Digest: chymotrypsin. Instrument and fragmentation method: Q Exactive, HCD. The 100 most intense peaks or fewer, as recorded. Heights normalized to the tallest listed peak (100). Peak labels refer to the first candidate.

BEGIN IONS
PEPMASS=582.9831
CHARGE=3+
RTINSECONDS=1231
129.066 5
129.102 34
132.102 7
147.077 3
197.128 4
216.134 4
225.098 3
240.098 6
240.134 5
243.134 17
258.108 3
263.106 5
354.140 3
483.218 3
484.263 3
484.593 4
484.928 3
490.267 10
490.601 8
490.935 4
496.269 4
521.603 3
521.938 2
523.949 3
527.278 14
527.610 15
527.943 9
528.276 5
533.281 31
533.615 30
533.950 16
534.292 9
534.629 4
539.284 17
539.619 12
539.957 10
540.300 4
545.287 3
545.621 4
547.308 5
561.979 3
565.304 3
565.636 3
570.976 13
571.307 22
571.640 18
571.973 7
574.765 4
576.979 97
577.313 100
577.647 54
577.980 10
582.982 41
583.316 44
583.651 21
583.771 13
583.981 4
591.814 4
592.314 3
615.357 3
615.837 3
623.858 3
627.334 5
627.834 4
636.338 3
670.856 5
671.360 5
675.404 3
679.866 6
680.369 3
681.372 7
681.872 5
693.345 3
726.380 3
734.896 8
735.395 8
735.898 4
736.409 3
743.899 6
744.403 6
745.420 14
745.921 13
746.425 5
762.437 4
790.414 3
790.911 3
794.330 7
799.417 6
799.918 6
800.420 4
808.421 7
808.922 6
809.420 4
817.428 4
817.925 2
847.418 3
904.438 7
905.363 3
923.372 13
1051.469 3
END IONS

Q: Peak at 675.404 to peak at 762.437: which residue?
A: The peaks are 87.033 apart, matching serine (S) with residue mass 87.032.

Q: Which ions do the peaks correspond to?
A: 132.102 (y1), 216.134 (int. SK), 240.098 (b2-H2O), 243.134 (y2-H2O), 258.108 (b2), 483.218 (b4-H2O), 547.308 (y5), 576.979 (p-H2O 3+), 577.313 (p-H2O 3+ isotope), 577.647 (p-H2O 3+ 2nd isotope), 577.980 (p-H2O 3+ 3rd isotope), 582.982 (p 3+), 583.316 (p 3+ isotope), 583.651 (p 3+ 2nd isotope), 583.981 (p 3+ 3rd isotope), 591.814 (b10-H2O 2+), 592.314 (b10-H2O 2+ isotope), 623.858 (y11 2+), 627.334 (b11-H2O 2+), 627.834 (b11-H2O 2+ isotope), 636.338 (b11 2+), 675.404 (y6), 681.372 (y12 2+), 681.872 (y12 2+ isotope), 734.896 (b13-H2O 2+), 735.395 (b13-H2O 2+ isotope), 735.898 (b13-H2O 2+ 2nd isotope), 736.409 (y13-H2O 2+), 743.899 (b13 2+), 744.403 (b13 2+ isotope), 745.420 (y13 2+), 745.921 (y13 2+ isotope), 746.425 (y13 2+ 2nd isotope), 762.437 (y7), 799.417 (b14-H2O 2+), 799.918 (b14-H2O 2+ isotope), 800.420 (b14-H2O 2+ 2nd isotope), 808.421 (b14 2+), 808.922 (b14 2+ isotope), 809.420 (b14 2+ 2nd isotope)

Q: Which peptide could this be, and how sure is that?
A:
1. EQKDRLSQSKASKEL, secure
Probable co-eluting peptide: HSEPVEDEKP [z=2] - 225.098 (b2), 354.140 (b3), 794.330 (b7), 923.372 (b8), 1051.469 (b9)